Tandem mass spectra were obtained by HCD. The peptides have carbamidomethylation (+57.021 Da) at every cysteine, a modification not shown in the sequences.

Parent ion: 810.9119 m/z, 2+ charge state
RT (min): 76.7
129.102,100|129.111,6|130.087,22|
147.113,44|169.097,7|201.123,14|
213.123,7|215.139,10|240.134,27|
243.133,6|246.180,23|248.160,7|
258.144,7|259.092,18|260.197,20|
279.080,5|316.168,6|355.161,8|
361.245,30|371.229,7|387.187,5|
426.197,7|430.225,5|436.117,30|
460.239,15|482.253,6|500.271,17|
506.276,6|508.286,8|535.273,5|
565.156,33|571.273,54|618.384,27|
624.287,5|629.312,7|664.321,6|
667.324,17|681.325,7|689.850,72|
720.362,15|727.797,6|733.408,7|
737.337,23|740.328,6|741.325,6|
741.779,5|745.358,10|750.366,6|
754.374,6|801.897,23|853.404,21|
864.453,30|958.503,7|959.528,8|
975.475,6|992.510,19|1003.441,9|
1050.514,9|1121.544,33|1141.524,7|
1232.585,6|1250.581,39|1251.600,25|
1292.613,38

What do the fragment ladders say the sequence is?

Neutral mass 1619.809 Da (precursor m/z 810.9119, 2+).

y series, read from the C-terminus, beginning at water plus a proton (19.018):
y1 147.113: +128.095 = K
y2 260.197: +113.084 = L/I
y3 361.245: +101.048 = T
y(n) 618.384: +257.139 = a gap that fits E + K, or R + T (order open)
y(n) 733.408: +115.024 = D
y(n) 864.453: +131.045 = M
y(n) 992.510: +128.057 = Q
y(n) 1121.544: +129.034 = E
y(n) 1250.581: +129.037 = E
The gap from the last y ion to the whole peptide (MH+) is 370.24, which corresponds to an unassigned stretch

b ladder (N-terminus first), start = proton (1.007):
b2 243.133: +242.126 = a gap that fits E + L/I, or K + N (order open)
b3 371.229: +128.096 = K
b4 500.271: +129.042 = E
b5 629.312: +129.041 = E
b(n) 1003.441: +374.129 = an unassigned stretch

Reading, N- to C-terminus: <242.126>KEEQMD<257.139>TLK (unresolved stretches are given as masses). Any L could be I.

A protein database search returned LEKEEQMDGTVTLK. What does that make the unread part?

242.126 = LE (calculated 242.127)
257.139 = GTV (calculated 257.138)
Peptide mass: 1619.808 Da (calculated).

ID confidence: 99%
Ion assignments: 147.11 y1 | 260.20 y2 | 361.25 y3 | 618.38 y6 | 733.41 y7 | 864.45 y8 | 992.51 y9 | 1121.54 y10 | 1250.58 y11 | 689.85 y12++ | 754.37 y13++ | 243.13 b2 | 371.23 b3 | 500.27 b4 | 629.31 b5 | 1003.44 b8 | 681.33 b12++ | 129.10 y1-H2O | 130.09 y1-NH3 | 975.48 y9-NH3 | 1232.59 y11-H2O | 745.36 y13-H2O++ | 215.14 a2 | 801.90 parent-H2O++ | 201.12 internal TV | 240.13 internal EK-H2O | 258.14 internal EK | 259.09 internal EE | 387.19 internal EKE